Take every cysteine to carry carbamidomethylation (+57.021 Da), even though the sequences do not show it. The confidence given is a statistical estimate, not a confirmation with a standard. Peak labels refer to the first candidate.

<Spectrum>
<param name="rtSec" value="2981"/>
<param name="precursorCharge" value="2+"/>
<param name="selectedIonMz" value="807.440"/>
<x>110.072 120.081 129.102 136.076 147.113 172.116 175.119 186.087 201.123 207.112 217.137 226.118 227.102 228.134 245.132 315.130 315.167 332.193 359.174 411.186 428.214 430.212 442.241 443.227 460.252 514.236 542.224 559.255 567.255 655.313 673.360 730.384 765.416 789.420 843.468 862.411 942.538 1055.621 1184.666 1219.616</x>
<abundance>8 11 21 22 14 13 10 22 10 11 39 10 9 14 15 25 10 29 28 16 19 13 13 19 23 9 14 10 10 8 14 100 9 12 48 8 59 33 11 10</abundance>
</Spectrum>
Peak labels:
y1-H2O 129.10
y1 147.11
int(NA) 186.09
y2-NH3 201.12
a2 217.14
int(LN) 228.13
b2 245.13
int(NAE) 315.13
y3-NH3 315.17
y3 332.19
b3 359.17
int(LNAE) 428.21
b4 430.21
y4-H2O 442.24
y4-NH3 443.23
y4 460.25
b5-NH3 542.22
b5 559.26
b6-NH3 655.31
y6 673.36
y7 730.38
y8 843.47
y9 942.54
y10 1055.62
y11 1184.67
Peptide matches:
#1 MLNAEIVLGNVQNAK [firm]
Formula: C69H120N20O22S
Monoisotopic mass: 1612.8607 Da
Intensity explained: 78%
Source protein: U5 small nuclear ribonucleoprotein 200 kDa helicase (SNRNP200, O75643)
Location: 900-914

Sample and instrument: Biological source: Homo sapiens. Peptide fragmentation: HCD.